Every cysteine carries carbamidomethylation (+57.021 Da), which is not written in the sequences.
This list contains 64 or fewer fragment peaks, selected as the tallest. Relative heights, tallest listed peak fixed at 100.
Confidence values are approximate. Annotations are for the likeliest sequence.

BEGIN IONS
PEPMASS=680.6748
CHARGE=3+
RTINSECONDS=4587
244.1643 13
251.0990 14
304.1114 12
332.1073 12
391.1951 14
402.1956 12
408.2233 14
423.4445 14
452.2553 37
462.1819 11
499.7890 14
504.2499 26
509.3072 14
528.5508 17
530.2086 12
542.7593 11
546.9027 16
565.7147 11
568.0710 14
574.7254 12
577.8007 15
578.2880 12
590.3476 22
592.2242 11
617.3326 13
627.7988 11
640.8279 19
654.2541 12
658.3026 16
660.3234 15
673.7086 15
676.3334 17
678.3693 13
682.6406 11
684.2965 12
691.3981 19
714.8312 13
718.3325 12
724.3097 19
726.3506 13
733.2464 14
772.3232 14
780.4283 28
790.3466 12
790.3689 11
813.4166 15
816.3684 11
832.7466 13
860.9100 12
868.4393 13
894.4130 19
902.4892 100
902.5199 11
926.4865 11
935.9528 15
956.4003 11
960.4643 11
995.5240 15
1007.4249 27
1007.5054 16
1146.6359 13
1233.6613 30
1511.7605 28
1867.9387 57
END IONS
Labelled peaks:
590.35: y5
691.40: y6 +T
902.49: y8 +PN
1146.64: y10 +ML
1233.66: y11 +S
617.33: y11^2+
1511.76: y13 +FM
813.42: y14^2+ +N
1867.94: y16 +LE
676.33: b6
894.41: b8 +MS
499.79: y9-17^2+
790.35: b7-17
1007.42: b9-18
504.25: int LENF
Match: TALENFMSMLPNTSDIKK
Assignment confidence: confident
Chemical formula: C88H146N22O29S2 | Explained intensity: 38% | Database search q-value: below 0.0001 | Residues whose order the peaks leave open: T1-A2, L3-E4, M9-L10, P11-N12, S14-K18

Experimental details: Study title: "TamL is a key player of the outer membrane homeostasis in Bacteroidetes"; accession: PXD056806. The sample is from Flavobacterium johnsoniae. Conditions of this sample: medium: CYE medium. The proteins had been digested by trypsin. Instrument | timsTOF Pro.